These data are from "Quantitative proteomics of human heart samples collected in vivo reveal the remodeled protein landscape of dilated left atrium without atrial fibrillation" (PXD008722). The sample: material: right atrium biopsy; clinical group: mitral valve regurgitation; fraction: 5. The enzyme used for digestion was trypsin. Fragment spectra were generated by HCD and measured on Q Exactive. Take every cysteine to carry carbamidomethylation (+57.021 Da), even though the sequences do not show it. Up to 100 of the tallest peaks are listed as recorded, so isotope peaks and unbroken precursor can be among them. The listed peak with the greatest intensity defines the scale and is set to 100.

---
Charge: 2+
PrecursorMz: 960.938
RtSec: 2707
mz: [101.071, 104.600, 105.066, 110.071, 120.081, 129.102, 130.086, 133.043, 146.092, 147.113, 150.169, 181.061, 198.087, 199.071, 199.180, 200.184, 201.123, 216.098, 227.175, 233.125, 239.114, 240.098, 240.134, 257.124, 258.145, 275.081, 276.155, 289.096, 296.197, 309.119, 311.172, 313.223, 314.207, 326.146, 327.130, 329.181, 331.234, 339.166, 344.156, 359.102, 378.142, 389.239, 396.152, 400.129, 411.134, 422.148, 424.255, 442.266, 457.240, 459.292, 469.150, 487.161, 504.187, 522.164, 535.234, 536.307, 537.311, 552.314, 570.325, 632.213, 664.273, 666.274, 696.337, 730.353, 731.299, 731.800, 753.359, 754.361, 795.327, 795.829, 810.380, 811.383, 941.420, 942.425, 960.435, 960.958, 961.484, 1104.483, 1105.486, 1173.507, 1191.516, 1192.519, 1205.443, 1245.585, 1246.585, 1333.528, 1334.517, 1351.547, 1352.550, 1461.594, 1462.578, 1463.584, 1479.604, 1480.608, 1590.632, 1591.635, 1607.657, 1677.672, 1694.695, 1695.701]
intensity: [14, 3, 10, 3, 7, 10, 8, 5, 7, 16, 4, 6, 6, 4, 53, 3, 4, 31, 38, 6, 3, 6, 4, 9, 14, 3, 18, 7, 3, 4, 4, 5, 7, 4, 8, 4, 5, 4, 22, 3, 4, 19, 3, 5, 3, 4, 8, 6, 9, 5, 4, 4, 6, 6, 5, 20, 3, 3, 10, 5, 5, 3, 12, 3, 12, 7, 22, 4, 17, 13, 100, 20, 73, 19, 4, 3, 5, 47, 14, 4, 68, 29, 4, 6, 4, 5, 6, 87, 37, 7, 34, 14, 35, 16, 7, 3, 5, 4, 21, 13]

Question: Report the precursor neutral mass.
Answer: 1919.861 Da, the result of (m/z minus 1.00728) times 2.

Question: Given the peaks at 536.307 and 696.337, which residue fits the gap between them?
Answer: A difference of 160.030 is observed; it matches cysteine (C) with carbamidomethylation, residue mass 160.031.

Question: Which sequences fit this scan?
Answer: LLSQQCSYMGGCFLEK (0.99)

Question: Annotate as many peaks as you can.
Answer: 147.113 (y1), 276.155 (y2), 389.239 (y3), 536.307 (y4), 696.337 (y5), 753.359 (y6), 810.380 (y7), 941.420 (y8), 1104.483 (y9), 1191.516 (y10), 1351.547 (y11), 1479.604 (y12), 1607.657 (y13), 1694.695 (y14), 227.175 (b2), 314.207 (b3), 442.266 (b4), 570.325 (b5), 730.353 (b6), 129.102 (y1-H2O), 130.086 (y1-NH3), 258.145 (y2-H2O), 1173.507 (y10-H2O), 1333.528 (y11-H2O), 1334.517 (y11-NH3), 1461.594 (y12-H2O), 1462.578 (y12-NH3), 731.299 (y12-H2O++), 1590.632 (y13-NH3), 795.327 (y13-H2O++), 1677.672 (y14-NH3), 296.197 (b3-H2O), 424.255 (b4-H2O), 552.314 (b5-H2O), 199.180 (a2), 198.087 (internal SQ-H2O), 201.123 (internal LS), 216.098 (internal SQ), 257.124 (internal QQ), 275.081 (internal GGC), 289.096 (internal QC), 311.172 (internal LSQ-H2O), 326.146 (internal SQQ-H2O), 329.181 (internal LSQ), 344.156 (internal SQQ), 411.134 (internal CSY), 422.148 (internal GGCF), 457.240 (internal LSQQ), 504.187 (internal SQQC), 101.071 (imm Q), 120.081 (imm F), 133.043 (imm C(cam)), 200.184 (a2 13C), 537.311 (y4 13C), 731.800 (y12-H2O++ 13C), 754.361 (y6 13C), 795.829 (y13-H2O++ 13C), 811.383 (y7 13C), 942.425 (y8 13C), 1105.486 (y9 13C), 1192.519 (y10 13C), 1352.550 (y11 13C), 1463.584 (y12-NH3 13C), 1480.608 (y12 13C), 1591.635 (y13-NH3 13C), 1695.701 (y14 13C)

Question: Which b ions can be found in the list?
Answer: b2, b3, b4, b5 and b6.

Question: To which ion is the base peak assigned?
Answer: The peak at m/z 810.380 belongs to y7, i.e. the last 7 residues (GGCFLEK), charge 1+.

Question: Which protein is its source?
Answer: Sarcalumenin (SRL, Q86TD4), residues 415 to 430.